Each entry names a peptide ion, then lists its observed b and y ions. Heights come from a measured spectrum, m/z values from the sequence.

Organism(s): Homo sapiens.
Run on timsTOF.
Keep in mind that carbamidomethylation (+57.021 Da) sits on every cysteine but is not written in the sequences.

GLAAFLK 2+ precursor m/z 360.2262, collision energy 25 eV
{260.197, 0.416} <y2>
{407.265, 0.353} <y3>
{460.255, 0.396} <b5>
{478.302, 0.464} <y4>
{549.340, 1.000} <y5>
{662.424, 0.261} <y6>

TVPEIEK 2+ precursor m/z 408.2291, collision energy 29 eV
{276.155, 0.261} <y2>
{298.176, 0.695} <b3>
{389.239, 0.383} <y3>
{427.219, 1.000} <b4>
{518.282, 0.196} <y4>
{540.303, 0.685} <b5>
{669.345, 0.182} <b6>
{714.403, 0.116} <y6>

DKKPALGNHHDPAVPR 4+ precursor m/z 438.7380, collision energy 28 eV
{186.616, 0.053} <b3²⁺>
{270.169, 0.485} <y5²⁺>
{272.172, 0.084} <y2>
{371.240, 0.279} <y3>
{372.224, 0.167} <b3>
{396.212, 0.315} <y7²⁺>
{442.277, 0.448} <y4>
{464.741, 0.198} <y8²⁺>
{469.277, 0.262} <b4>
{481.264, 0.150} <b9²⁺>
{521.763, 0.156} <y9²⁺>
{539.330, 1.000} <y5>
{540.314, 0.203} <b5>
{549.794, 0.156} <b10²⁺>
{550.273, 0.245} <y10²⁺>
{606.815, 0.507} <y11²⁺>
{607.307, 0.409} <b11²⁺>
{642.334, 0.290} <y12²⁺>
{654.357, 0.273} <y6>
{655.834, 0.379} <b12²⁺>
{690.860, 0.279} <y13²⁺>
{691.352, 0.203} <b13²⁺>
{791.416, 0.092} <y7>
{824.462, 0.128} <b8>
{961.521, 0.167} <b9>
{1099.539, 0.150} <y10>
{1212.623, 0.109} <y11>
{1213.607, 0.125} <b11>

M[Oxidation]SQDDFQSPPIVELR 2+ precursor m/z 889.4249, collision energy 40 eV
{288.203, 0.944} <y2>
{363.133, 0.187} <b3>
{417.246, 0.402} <y3>
{478.160, 0.720} <b4>
{516.314, 0.757} <y4>
{593.187, 0.365} <b5>
{726.451, 0.589} <y6>
{823.504, 0.757} <y7>
{868.314, 0.561} <b7>
{910.536, 1.000} <y8>
{955.346, 0.869} <b8>
{1038.594, 0.570} <y9>
{1185.663, 0.262} <y10>
{1300.690, 0.794} <y11>

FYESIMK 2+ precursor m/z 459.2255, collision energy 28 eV
{278.153, 0.244} <y2>
{311.139, 0.112} <b2>
{391.237, 0.211} <y3>
{478.269, 0.079} <y4>
{527.214, 0.236} <b4>
{607.312, 0.663} <y5>
{770.375, 1.000} <y6>
{771.338, 0.208} <b6>

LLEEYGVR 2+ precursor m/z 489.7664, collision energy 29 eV
{227.175, 0.155} <b2>
{274.187, 0.090} <y2>
{356.218, 0.076} <b3>
{623.315, 0.944} <y5>
{648.324, 0.234} <b5>
{752.357, 1.000} <y6>
{865.441, 0.144} <y7>

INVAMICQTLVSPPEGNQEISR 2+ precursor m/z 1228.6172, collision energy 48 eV
{262.151, 0.575} <y2>
{504.278, 1.000} <y4>
{642.364, 0.354} <b6>
{803.401, 0.611} <y7>
{930.454, 0.327} <b8>
{1029.496, 0.310} <y9>
{1031.501, 0.620} <b9>
{1126.549, 0.504} <y10>
{1213.581, 0.451} <y11>
{1243.654, 0.832} <b11>
{1312.649, 0.398} <y12>
{1330.686, 0.734} <b12>

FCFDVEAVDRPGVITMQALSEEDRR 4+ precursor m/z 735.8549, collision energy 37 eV
{308.106, 1.000} <b2>
{331.220, 0.400} <y2>
{396.186, 0.922} <y6²⁺>
{446.247, 0.244} <y3>
{488.246, 0.217} <y8²⁺>
{570.202, 0.656} <b4>
{575.290, 0.233} <y4>
{669.270, 0.206} <b5>
{704.332, 0.244} <y5>
{724.862, 0.567} <y12²⁺>
{798.313, 0.283} <b6>
{851.433, 0.261} <y15²⁺>
{904.448, 0.389} <y7>
{929.484, 0.589} <y16²⁺>
{968.418, 0.228} <b8>
{975.485, 0.344} <y8>
{983.464, 0.217} <b17²⁺>
{1036.531, 0.739} <y18²⁺>
{1072.050, 0.256} <y19²⁺>
{1186.105, 0.483} <y21²⁺>
{1239.546, 0.372} <b10>
{1335.632, 0.183} <y11>

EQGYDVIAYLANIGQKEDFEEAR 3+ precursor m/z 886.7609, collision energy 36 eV
{504.241, 0.508} <y4>
{604.781, 0.306} <y10²⁺>
{651.310, 0.468} <y5>
{718.344, 0.589} <y12²⁺>
{753.863, 0.395} <y13²⁺>
{766.337, 0.226} <y6>
{810.405, 0.823} <y14²⁺>
{876.410, 0.508} <b8>
{927.455, 1.000} <y16²⁺>
{983.997, 0.290} <y17²⁺>
{1033.531, 0.605} <y18²⁺>
{1091.045, 0.557} <y19²⁺>
{1201.087, 0.742} <y21²⁺>

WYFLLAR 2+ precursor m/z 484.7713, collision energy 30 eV
{246.156, 0.292} <y2>
{350.150, 0.108} <b2>
{359.240, 0.200} <y3>
{472.324, 0.354} <y4>
{497.218, 0.295} <b3>
{619.393, 1.000} <y5>
{782.456, 0.431} <y6>

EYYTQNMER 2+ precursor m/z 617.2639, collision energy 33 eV
{293.113, 0.150} <b2>
{304.162, 0.325} <y2>
{435.202, 0.299} <y3>
{456.177, 0.389} <b3>
{549.245, 0.345} <y4>
{557.224, 0.178} <b4>
{677.304, 0.371} <y5>
{778.351, 1.000} <y6>
{799.326, 0.245} <b6>
{941.415, 0.508} <y7>
{1104.478, 0.227} <y8>

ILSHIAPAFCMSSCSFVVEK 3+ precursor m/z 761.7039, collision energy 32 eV
{276.155, 0.650} <y2>
{375.224, 0.706} <y3>
{434.715, 0.328} <y7²⁺>
{451.266, 0.355} <b4>
{474.292, 0.317} <y4>
{475.777, 0.522} <b9²⁺>
{478.231, 0.772} <y8²⁺>
{521.747, 0.639} <y9²⁺>
{555.792, 0.661} <b10²⁺>
{564.350, 0.322} <b5>
{587.268, 0.533} <y10²⁺>
{621.361, 0.383} <y5>
{635.388, 0.700} <b6>
{664.828, 0.500} <b12²⁺>
{667.283, 0.872} <y11²⁺>
{708.344, 0.689} <b13²⁺>
{708.393, 0.494} <y6>
{732.440, 0.344} <b7>
{740.817, 0.200} <y12²⁺>
{776.336, 0.378} <y13²⁺>
{788.359, 0.417} <b14²⁺>
{803.477, 0.289} <b8>
{824.862, 0.755} <y14²⁺>
{860.381, 0.767} <y15²⁺>
{868.423, 0.511} <y7>
{950.546, 0.567} <b9>
{954.944, 0.411} <b17²⁺>
{955.455, 1.000} <y8>
{985.452, 0.628} <y17²⁺>
{1004.478, 0.439} <b18²⁺>
{1042.487, 0.500} <y9>
{1068.999, 0.428} <b19²⁺>
{1110.576, 0.339} <b10>
{1173.528, 0.700} <y10>
{1241.617, 0.422} <b11>

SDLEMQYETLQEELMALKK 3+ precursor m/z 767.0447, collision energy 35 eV
{275.208, 0.108} <y2>
{316.150, 0.340} <b3>
{388.292, 0.114} <y3>
{445.193, 0.750} <b4>
{459.329, 0.121} <y4>
{481.273, 0.137} <y8²⁺>
{545.302, 0.178} <y9²⁺>
{576.233, 0.152} <b5>
{590.369, 0.103} <y5>
{601.844, 0.090} <y10²⁺>
{652.368, 0.296} <y11²⁺>
{703.453, 0.234} <y6>
{704.292, 0.199} <b6>
{716.889, 0.296} <y12²⁺>
{798.421, 1.000} <y13²⁺>
{832.496, 0.162} <y7>
{862.450, 0.719} <y14²⁺>
{867.355, 0.074} <b7>
{927.971, 1.000} <y15²⁺>
{961.539, 0.182} <y8>
{992.492, 0.848} <y16²⁺>
{996.398, 0.035} <b8>
{1049.034, 0.121} <y17²⁺>
{1077.011, 0.095} <b18²⁺>
{1089.597, 0.157} <y9>
{1097.446, 0.077} <b9>
{1106.547, 0.104} <y18²⁺>
{1202.681, 0.076} <y10>
{1210.530, 0.052} <b10>
{1303.729, 0.046} <y11>
{1432.772, 0.028} <y12>
{1467.631, 0.047} <b12>
{1595.835, 0.080} <y13>

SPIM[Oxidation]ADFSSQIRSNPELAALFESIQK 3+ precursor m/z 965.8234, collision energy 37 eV
{388.255, 0.351} <y3>
{475.287, 0.697} <y4>
{604.330, 0.370} <y5>
{673.372, 0.769} <y12²⁺>
{730.393, 1.000} <y13²⁺>
{751.398, 0.332} <y6>
{773.909, 0.423} <y14²⁺>
{864.483, 0.385} <y7>
{935.520, 0.442} <y8>
{1006.557, 0.414} <y9>
{1119.641, 0.154} <y10>
{1146.570, 0.524} <b21²⁺>
{1345.736, 0.250} <y12>
{1459.779, 0.149} <y13>
{1546.811, 0.317} <y14>